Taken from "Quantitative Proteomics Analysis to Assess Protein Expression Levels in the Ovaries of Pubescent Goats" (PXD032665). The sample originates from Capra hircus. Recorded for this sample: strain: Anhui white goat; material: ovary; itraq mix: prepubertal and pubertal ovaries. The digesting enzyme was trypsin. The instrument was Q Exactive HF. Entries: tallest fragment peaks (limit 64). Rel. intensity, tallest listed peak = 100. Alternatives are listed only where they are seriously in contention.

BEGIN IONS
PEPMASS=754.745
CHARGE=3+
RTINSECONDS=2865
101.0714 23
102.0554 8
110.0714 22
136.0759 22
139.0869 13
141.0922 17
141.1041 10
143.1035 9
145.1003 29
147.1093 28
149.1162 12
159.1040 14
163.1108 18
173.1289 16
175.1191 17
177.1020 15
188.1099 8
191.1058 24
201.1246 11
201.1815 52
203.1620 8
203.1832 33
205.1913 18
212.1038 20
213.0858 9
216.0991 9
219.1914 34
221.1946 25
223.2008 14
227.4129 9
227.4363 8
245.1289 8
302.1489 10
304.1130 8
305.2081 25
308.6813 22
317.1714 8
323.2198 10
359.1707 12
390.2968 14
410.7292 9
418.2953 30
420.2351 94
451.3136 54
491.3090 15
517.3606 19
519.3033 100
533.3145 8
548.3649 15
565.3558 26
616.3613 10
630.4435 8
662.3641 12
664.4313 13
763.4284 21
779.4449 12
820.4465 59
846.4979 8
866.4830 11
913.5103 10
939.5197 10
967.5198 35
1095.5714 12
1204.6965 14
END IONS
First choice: (+304.21)-DVPFGFQTVTSDVNK(+304.21), probability 0.99
PTMs: an iTRAQ 8-plex tag on the N-terminus and an iTRAQ 8-plex tag on K15 | Monoisotopic mass: 2261.2153 Da | Bond coverage: 12 of 14 | Observed mass: 2261.213 Da
Peak assignments: 101.0714 imm. Q; 302.1489 int. PFG; 304.1130 int. TSD; 305.2081 tag ion; 420.2351 b_1; 451.3136 y_1; 491.3090 a_2; 519.3033 b_2; 565.3558 y_2; 616.3613 b_3; 664.4313 y_3; 763.4284 b_4; 779.4449 y_4; 820.4465 b_5; 866.4830 y_5; 939.5197 a_6; 967.5198 b_6; 1095.5714 b_7